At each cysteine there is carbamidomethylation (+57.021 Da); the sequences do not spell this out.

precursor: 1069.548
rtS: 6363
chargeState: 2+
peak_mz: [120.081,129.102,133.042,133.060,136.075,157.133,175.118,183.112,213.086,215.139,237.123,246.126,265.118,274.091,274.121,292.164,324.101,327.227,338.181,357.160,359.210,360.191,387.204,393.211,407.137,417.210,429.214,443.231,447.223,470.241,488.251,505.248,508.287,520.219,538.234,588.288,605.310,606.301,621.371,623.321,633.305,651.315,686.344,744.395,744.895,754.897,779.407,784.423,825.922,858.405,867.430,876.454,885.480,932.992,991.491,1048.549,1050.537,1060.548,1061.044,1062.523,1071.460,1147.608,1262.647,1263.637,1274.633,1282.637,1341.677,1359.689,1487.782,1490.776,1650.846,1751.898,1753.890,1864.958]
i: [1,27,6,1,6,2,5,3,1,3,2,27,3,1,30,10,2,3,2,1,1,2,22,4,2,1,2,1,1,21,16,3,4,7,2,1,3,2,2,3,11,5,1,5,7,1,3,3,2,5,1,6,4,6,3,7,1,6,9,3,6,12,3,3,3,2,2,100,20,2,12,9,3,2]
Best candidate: CLLTYKPDVYTYLGIYR 99%
Molecular formula: C101H152N22O27S
Explained intensity: 80%
Organism: Homo sapiens
Measured neutral mass: 2137.081 Da
Peak assignments:
175.118 y1
338.181 y2
508.287 y4
621.371 y5
784.423 y6
885.480 y7
1048.549 y8
1147.608 y9
1262.647 y10
1359.689 y11
1487.782 y12
744.395 y12^2
1650.846 y13
825.922 y13^2
1751.898 y14
1864.958 y15
932.992 y15^2
274.121 b2
387.204 b3
488.251 b4
651.315 b5
779.407 b6
876.454 b7
991.491 b8
1341.677 y11-H2O
470.241 b4-H2O
633.305 b5-H2O
133.042 a1
246.126 a2
359.210 a3
623.321 a5
1060.548 p-H2O^2
1061.044 p-NH3^2
213.086 int PD
215.139 int LT
237.123 int TY-CO
265.118 int TY
292.164 int YK
393.211 int TYK
136.075 immonium Y
744.895 y12^2 iso1

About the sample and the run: Sampled organism(s): Homo sapiens. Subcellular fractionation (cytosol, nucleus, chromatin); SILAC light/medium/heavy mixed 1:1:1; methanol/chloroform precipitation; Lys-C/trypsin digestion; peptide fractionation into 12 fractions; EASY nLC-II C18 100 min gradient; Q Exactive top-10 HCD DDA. Sample details: material: cultured cells; method: SILAC triplex (light, medium, heavy), Q Exactive HCD DDA; mixed cell types: embryonic stem cells, embryonic stem cell-derived MSC, bone marrow-derived MSC; extract: cytosolic protein fraction; fraction: 10. Proteins were cut into peptides with trypsin. These are HCD spectra.